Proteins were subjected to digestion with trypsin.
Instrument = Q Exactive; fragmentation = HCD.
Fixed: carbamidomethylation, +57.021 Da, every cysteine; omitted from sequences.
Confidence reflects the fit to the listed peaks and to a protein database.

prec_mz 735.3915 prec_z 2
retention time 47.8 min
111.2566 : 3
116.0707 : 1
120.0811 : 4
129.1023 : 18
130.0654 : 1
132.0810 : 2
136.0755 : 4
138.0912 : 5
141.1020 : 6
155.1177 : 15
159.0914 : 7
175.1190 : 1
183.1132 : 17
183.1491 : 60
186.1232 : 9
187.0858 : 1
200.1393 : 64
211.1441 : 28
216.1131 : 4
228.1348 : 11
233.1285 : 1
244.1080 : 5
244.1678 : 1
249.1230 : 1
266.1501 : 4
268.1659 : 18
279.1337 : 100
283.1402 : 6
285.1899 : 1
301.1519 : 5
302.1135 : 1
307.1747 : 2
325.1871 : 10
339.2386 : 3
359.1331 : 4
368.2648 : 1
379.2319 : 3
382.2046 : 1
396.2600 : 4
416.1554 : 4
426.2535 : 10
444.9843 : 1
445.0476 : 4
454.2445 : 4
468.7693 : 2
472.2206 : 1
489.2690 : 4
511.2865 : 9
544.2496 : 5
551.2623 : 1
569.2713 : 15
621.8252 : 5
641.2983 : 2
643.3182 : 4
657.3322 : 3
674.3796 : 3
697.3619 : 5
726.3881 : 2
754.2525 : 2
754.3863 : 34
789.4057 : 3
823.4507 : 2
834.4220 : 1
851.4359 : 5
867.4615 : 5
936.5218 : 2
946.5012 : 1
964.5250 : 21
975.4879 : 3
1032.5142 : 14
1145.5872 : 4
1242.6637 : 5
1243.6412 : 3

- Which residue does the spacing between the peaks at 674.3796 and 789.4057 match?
  The gap amounts to 115.0261; the matching residue is aspartate (D) at residue mass 115.0269.

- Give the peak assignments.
  279.1337: y2
489.2690: y4
674.3796: y6
789.4057: y7
975.4879: y8
1032.5142: y9
1145.5872: y10
1242.6637: y11
621.8252: y11++
228.1348: b2
325.1871: b3
307.1747: b3-H2O
200.1393: a2
726.3881: p-H2O++
268.1659: internal-PLG
301.1519: internal-DGK
339.2386: internal-KPI
359.1331: internal-GWD
396.2600: internal-GKPI
416.1554: internal-GWDG
454.2445: internal-PLGW
472.2206: internal-LGWD
569.2713: internal-PLGWD
136.0755: immonium Y
159.0914: immonium W

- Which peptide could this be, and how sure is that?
  NLPLGWDGKPIPY
Conf.: 0.99
Other possibilities: none close